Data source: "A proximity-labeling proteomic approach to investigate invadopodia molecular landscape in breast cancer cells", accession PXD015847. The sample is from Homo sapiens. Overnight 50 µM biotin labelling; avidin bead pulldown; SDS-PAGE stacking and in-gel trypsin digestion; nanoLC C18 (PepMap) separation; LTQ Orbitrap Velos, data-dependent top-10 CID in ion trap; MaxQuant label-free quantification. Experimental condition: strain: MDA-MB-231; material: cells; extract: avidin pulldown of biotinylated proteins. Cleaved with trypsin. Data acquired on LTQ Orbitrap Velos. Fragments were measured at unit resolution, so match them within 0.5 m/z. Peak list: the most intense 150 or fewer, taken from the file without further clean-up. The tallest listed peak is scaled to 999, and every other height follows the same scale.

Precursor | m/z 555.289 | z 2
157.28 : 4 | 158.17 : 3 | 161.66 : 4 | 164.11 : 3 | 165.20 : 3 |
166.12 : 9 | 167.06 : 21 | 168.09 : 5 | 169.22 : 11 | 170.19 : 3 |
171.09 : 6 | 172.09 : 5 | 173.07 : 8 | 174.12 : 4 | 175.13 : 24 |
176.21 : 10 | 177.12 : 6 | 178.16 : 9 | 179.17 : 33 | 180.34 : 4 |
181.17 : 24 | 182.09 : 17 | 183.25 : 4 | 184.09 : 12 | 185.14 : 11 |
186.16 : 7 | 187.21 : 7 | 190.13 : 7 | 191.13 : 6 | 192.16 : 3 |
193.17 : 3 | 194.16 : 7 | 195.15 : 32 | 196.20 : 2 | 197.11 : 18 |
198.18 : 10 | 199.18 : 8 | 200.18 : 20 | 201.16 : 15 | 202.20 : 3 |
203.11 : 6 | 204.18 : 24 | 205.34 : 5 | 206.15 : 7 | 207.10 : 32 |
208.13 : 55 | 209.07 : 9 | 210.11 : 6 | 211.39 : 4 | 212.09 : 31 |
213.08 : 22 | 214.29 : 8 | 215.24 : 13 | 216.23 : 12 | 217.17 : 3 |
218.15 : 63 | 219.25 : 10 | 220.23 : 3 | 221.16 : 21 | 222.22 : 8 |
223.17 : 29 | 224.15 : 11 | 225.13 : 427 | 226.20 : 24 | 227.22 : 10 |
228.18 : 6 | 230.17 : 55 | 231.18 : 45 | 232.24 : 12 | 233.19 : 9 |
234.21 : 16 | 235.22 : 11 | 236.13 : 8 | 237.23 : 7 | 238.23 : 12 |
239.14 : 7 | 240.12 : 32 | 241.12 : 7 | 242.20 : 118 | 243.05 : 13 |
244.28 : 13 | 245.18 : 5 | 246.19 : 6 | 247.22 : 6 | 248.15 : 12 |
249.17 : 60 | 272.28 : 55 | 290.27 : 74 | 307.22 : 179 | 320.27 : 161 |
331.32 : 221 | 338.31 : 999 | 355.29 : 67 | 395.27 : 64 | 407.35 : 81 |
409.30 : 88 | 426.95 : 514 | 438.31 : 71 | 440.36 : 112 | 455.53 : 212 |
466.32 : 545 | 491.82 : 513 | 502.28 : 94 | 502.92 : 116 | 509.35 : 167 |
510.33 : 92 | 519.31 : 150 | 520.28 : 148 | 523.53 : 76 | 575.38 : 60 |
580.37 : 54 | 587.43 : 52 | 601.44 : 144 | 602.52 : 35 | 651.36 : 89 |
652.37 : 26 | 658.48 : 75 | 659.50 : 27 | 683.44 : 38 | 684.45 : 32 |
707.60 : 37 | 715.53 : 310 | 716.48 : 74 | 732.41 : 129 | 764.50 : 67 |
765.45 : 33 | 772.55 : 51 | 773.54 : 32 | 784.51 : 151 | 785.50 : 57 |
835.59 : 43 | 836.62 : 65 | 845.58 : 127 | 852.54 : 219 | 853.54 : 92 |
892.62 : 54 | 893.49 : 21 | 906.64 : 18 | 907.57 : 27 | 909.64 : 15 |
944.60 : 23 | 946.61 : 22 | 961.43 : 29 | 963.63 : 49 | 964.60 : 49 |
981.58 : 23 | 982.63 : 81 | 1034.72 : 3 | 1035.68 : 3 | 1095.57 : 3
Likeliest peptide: [Carbamidomethyl]-AEHNAALQAK
How sure: 0.35
Could also be: AE[Carbamidomethyl]HNAALQAK 0.35; none of these 0.30
Localization is not certain.
Observed mass: 1108.563 Da
Peak identities, assuming the first:
426.95	y8^2+
715.53	y7
852.54	y8
509.35	b4
601.44	y6
853.54	y8 isotope
651.36	b6
716.48	y7 isotope
764.50	b7
395.27	b3
218.15	y2
230.17	a2
580.37	b5
892.62	b8
964.60	y9-17
835.59	y8-17
602.52	y6 isotope
765.45	b7 isotope
240.12	b2-18
652.37	b6 isotope
981.58	y9
893.49	b8 isotope